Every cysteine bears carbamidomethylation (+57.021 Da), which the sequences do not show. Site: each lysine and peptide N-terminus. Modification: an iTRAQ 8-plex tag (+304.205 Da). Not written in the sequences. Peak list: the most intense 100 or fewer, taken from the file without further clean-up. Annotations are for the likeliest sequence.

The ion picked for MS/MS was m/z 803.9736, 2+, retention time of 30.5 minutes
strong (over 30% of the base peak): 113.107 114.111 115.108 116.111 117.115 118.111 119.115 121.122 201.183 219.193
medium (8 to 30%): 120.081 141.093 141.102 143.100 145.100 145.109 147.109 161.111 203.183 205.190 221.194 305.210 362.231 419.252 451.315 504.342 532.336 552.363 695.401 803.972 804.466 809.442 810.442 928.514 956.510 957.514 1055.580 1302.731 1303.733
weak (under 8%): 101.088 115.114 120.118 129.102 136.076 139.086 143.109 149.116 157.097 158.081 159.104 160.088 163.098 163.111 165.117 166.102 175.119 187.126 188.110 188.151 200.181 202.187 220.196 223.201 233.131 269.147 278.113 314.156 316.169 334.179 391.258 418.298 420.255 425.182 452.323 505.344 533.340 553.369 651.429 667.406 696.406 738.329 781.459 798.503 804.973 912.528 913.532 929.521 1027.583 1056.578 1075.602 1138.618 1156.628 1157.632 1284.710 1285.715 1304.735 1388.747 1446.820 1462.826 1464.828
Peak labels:
m/z 451.315: y1 +K
m/z 552.363: y2 +T
m/z 651.429: y3 +V
m/z 798.503: y4 +F
m/z 1075.602: y6 +YN
m/z 362.231: b1 +G
m/z 419.252: b2 +G
m/z 532.336: b3 +I
m/z 695.401: b4 +Y
m/z 809.442: b5 +N
m/z 956.510: b6 +F
m/z 1055.580: b7 +V
m/z 1156.628: b8 +T
m/z 1138.618: b8-18
m/z 391.258: a2
m/z 504.342: a3
m/z 667.406: a4
m/z 928.514: a6
m/z 1027.583: a7
m/z 803.972: parent(2+)
m/z 425.182: YNF internal
m/z 136.076: imm(Y)
m/z 305.210: intact tag
m/z 113.107: reporter ion
m/z 114.111: reporter ion
m/z 115.108: reporter ion
m/z 115.114: reporter ion
m/z 116.111: reporter ion
m/z 117.115: reporter ion
m/z 118.111: reporter ion
m/z 119.115: reporter ion
m/z 120.118: reporter ion
m/z 121.122: reporter ion
m/z 420.255: b2 M+1
m/z 452.323: y1 M+1
m/z 505.344: a3 M+1
m/z 533.340: b3 M+1
m/z 553.369: y2 M+1
m/z 696.406: b4 M+1
m/z 810.442: b5 M+1
m/z 929.521: a6 M+1
m/z 957.514: b6 M+1
m/z 1056.578: b7 M+1
m/z 1157.632: b8 M+1
Matches:
1. GGIYNFVTK (very strong)
Mods: only the fixed ones
Formula: C61[13C]14H119N17[15N]2O19
Calculated mass: 1605.9340 Da
Precursor error: -0.8 ppm
Share of listed intensity explained: 66%
Cleavages seen: 8 of 8
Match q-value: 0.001
Protein match: Fe-S cluster assembly protein (sufB, B0JGC6)
Residues: 280-288
Organism: Microcystis aeruginosa
Order taken from the database: none

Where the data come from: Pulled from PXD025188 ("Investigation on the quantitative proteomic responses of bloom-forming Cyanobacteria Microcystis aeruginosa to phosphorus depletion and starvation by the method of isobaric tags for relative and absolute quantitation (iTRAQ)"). Biological source: Microcystis aeruginosa. Sample details: strain: FACHB-905; material: cells; medium: BG-11 with varied phosphorus; time: 7 days; mixed conditions: phosphorus 5.4 mg/L (2 replicates), 0.054 mg/L (3 replicates), 0 mg/L (3 replicates); fraction: SCX fraction 7. Proteins were digested with trypsin. Acquisition: HCD on Q Exactive HF.